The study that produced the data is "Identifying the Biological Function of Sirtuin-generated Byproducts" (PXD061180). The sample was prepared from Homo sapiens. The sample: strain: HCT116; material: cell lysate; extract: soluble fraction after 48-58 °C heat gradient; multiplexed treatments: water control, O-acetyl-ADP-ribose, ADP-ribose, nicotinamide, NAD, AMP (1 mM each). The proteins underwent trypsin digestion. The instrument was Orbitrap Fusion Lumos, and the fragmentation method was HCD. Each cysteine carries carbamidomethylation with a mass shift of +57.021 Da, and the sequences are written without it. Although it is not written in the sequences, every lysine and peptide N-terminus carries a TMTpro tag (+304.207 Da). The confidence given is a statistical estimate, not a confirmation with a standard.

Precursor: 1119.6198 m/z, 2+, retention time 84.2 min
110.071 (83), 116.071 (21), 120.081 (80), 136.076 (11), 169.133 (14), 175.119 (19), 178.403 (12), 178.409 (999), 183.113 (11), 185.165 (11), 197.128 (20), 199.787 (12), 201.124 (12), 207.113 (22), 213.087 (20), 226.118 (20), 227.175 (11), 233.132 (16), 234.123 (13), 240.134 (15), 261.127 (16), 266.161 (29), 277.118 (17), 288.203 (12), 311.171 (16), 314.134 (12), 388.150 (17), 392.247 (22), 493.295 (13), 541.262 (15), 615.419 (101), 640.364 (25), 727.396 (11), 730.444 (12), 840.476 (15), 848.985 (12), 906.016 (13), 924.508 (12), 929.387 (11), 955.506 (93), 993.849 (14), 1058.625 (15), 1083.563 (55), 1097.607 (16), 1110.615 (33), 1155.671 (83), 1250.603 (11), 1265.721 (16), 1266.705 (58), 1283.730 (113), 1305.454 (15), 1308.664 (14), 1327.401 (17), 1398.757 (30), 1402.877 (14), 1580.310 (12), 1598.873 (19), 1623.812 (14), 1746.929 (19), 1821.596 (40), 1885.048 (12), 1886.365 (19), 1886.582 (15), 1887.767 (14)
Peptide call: STFSLDQPGGTLDLTLIR, high
Elemental formula: C93[13C]7H165N23[15N]2O32
Theoretical neutral mass: 2237.2228 Da
Precursor error: +1.0 ppm
Cleavages seen: 12 of 17
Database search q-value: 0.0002
From protein: Transcription intermediary factor 1-beta (TRIM28, Q13263)
Protein positions: 727-744
Organism: Homo sapiens
Cleavage: one end was not made by the enzyme
Order taken from the database: G9-L12, L14-L16
Labelled peaks: 175.119 y1+ | 288.203 y2+ | 615.419 y5+ | 730.444 y6+ | 1058.625 y10+ | 1155.671 y11+ | 1283.730 y12+ | 1398.757 y13+ | 1598.873 y15+ | 392.247 b1+ | 493.295 b2+ | 640.364 b3+ | 727.396 b4+ | 840.476 b5+ | 955.506 b6+ | 1083.563 b7+ | 1623.812 b13+ | 1265.721 y12-H2O+ | 1266.705 y12-NH3+ | 1110.615 parent-H2O++ | 541.262 internal-PGGTLD | 120.081 F immonium